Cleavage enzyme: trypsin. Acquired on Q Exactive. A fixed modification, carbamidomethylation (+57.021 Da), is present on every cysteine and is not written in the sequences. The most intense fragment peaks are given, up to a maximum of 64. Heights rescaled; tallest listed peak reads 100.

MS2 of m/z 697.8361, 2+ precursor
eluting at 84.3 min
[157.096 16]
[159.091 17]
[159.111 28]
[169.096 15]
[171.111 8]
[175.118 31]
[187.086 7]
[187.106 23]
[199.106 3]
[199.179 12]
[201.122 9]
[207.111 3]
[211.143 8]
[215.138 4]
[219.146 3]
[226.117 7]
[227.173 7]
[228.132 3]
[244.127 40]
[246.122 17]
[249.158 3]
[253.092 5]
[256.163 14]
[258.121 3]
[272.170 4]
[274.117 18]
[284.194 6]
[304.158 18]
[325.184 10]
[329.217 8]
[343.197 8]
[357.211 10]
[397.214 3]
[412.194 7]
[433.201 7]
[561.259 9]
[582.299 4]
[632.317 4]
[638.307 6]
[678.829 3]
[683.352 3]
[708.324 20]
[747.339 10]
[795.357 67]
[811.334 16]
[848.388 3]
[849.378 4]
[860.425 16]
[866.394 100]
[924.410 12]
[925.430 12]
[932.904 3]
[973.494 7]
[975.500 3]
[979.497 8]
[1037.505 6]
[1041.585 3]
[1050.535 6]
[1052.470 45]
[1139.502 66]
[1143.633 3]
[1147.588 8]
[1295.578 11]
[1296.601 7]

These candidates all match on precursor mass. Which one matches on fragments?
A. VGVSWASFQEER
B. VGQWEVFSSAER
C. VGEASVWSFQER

Option A: VGVSWASFQEER. b and y ions that find a matching peak: 12 for A, 4 for B and 4 for C.

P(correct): 99%
Peak assignments: {"b2": 157.096, "imm(W)": 159.091, "int. VS-CO": 159.111, "int. VS-H2O": 169.096, "y1": 175.118, "int. VS": 187.106, "int. GVS-H2O": 226.117, "int. GVS": 244.127, "int. SW-CO": 246.122, "b3": 256.163, "int. WA": 258.121, "int. SW": 274.117, "y2": 304.158, "b4-H2O": 325.184, "b4": 343.197, "y3": 433.201, "y4": 561.259, "b6-H2O": 582.299, "y5": 708.324, "y6": 795.357, "y7-H2O": 848.388, "y7": 866.394, "y8": 1052.470, "y9": 1139.502}